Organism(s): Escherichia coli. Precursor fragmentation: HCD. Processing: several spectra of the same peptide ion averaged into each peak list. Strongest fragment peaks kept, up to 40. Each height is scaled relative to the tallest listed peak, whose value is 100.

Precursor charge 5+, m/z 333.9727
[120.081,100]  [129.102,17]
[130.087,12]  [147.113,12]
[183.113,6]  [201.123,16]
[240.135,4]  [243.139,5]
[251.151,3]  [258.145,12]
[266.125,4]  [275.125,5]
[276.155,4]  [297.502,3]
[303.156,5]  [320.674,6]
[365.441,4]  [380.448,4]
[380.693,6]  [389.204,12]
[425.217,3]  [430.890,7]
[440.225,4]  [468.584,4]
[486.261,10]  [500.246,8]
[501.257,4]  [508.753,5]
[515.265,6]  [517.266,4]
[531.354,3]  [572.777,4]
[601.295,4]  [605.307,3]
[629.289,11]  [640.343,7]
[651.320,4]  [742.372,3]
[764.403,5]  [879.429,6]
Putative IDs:
* FDLRDELHHQVEK (almost certain, 99%)
Formula: C73H112N22O23
Matched intensity: 72%
Bonds covered: 7 of 12
From protein: Succinate semialdehyde dehydrogenase [NAD(P)+] Sad (sad, P76149)
Order taken from the database: F1-D2, R4-E6, H9-V11
What each peak is: Imm-F (120.081), y(1)-H2O (129.102), y(2)-H2O (258.145), y(1) (147.113), y(6)²⁺ (389.204), y(1)-NH3 (130.087), y(4)-NH3 (486.261), DLRD internal (500.246), y(5) (640.343), y(10)³⁺ (430.890), b(4)-NH3 (515.265), y(6)-NH3²⁺ (380.693), y(5)²⁺ (320.674), HH internal (275.125), y(4)-H2O²⁺ (243.139), y(2) (276.155), y(11)³⁺ (468.584), HQ internal (266.125), y(8)-H2O²⁺ (501.257), y(7)³⁺ (297.502), LH internal (251.151)